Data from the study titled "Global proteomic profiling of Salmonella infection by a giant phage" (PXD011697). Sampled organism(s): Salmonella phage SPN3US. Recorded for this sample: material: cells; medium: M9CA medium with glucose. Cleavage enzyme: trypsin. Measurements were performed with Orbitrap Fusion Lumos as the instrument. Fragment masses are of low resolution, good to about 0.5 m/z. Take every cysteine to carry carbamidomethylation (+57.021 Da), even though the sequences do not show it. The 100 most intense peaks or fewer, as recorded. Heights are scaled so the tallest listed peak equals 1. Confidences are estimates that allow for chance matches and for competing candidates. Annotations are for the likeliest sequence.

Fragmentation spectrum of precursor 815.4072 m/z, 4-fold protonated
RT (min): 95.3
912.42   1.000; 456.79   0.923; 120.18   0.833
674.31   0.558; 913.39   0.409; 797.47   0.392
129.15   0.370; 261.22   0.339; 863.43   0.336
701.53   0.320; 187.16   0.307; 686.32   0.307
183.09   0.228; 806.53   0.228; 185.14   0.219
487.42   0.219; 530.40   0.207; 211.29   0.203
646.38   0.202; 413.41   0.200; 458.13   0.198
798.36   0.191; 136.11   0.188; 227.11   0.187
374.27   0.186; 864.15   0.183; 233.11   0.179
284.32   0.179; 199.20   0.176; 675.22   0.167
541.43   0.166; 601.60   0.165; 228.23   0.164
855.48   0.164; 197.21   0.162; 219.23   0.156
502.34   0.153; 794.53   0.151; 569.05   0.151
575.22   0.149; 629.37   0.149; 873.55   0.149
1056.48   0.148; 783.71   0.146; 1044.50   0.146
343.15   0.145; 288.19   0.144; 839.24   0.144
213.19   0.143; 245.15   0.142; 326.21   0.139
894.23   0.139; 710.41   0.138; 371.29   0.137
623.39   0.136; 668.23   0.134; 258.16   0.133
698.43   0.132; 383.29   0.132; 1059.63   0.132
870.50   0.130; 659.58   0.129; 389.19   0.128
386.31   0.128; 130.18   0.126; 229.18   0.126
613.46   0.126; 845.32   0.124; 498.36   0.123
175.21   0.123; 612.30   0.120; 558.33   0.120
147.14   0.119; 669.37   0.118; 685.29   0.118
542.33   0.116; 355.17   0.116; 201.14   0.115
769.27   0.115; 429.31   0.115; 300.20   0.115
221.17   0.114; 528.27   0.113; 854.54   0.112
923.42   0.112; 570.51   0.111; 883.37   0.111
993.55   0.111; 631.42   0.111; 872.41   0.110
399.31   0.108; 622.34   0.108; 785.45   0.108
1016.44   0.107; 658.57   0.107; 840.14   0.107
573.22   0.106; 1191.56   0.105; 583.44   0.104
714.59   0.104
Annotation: 147.14 is y1 +K | 284.32 is y2 +H | 413.41 is y3 +E | 629.37 is y5 +SE | 686.32 is y6 +G | 912.42 is y8 +PE | 456.79 is y8++ | 1059.63 is y9 +F | 797.47 is y21+++ | 575.22 is b4 | 288.19 is b4++ | 674.31 is b5 +V | 386.31 is b6++ +P | 870.50 is b7 +V | 1056.48 is b9 +AD | 863.43 is b15++ | 993.55 is b17++ +PY | 129.15 is y1-H2O | 120.18 is imm(F) | 136.11 is imm(Y) | 675.22 is b5 M+1 | 913.39 is y8 M+1
Top candidate: (ac)-DRFNVPVADADLEKLPYITFPEGSEEHK (85%)
Mods: acetylation on the N-terminus | Chemical formula: C147H220N36O48 | Precursor mass error: +3.6 ppm | Bond coverage: 14 of 27 | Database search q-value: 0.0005 | Residues whose order the peaks leave open: D1-N4, A8-D9, A10-L15, P16-Y17, I18-T19, P21-E22, S24-E25